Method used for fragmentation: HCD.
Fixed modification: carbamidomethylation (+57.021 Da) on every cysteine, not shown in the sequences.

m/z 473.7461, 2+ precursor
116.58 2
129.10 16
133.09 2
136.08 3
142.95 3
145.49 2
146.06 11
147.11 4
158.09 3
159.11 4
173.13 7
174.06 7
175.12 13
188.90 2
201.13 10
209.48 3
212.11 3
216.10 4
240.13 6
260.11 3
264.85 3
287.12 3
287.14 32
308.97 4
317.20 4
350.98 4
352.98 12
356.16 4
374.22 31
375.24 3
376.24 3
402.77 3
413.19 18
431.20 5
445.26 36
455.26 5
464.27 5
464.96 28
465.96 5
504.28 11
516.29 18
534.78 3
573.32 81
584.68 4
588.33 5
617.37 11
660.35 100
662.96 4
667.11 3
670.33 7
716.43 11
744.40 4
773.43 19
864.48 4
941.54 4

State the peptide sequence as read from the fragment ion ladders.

The precursor at m/z 473.7461 with charge 2+ has a neutral mass of 945.478 Da.

From a start of water plus a proton (19.018), the y ions read from the C-terminal end:
y1 175.12: +156.10 = R
y3 317.20: +142.08 = a gap consistent with A + A
y4 374.22: +57.02 = G
y5 445.26: +71.04 = A
y6 516.29: +71.03 = A
y7 573.32: +57.03 = G
y8 660.35: +87.03 = S
y9 773.43: +113.08 = L/I
Last y ion to MH+: 173.05 = M with the terminal +42.01

b series, reading in from the N-terminus, initial value a proton (1.007):
b1 174.06: +173.05 = M with the terminal +42.01
b2 287.14: +113.08 = L/I
b4 431.20: +144.06 = possibly G + S (order not shown)

Result: [Acetyl]-MLSGAAG[gap 142.08]R, incomplete where a mass is shown. L stands for leucine or isoleucine, which have the same mass.

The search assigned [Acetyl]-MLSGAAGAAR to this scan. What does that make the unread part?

AA weighs 142.074, for the gap of 142.08.
Peptide mass: 945.470 Da (calculated).

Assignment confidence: secure
Matched peaks: 175.12 y1, 317.20 y3, 374.22 y4, 445.26 y5, 516.29 y6, 573.32 y7, 660.35 y8, 773.43 y9, 174.06 b1, 287.14 b2, 431.20 b4, 158.09 y1-NH3, 356.16 b3-H2O, 413.19 b4-H2O, 146.06 a1, 173.13 int LS-CO, 201.13 int LS, 216.10 int SGA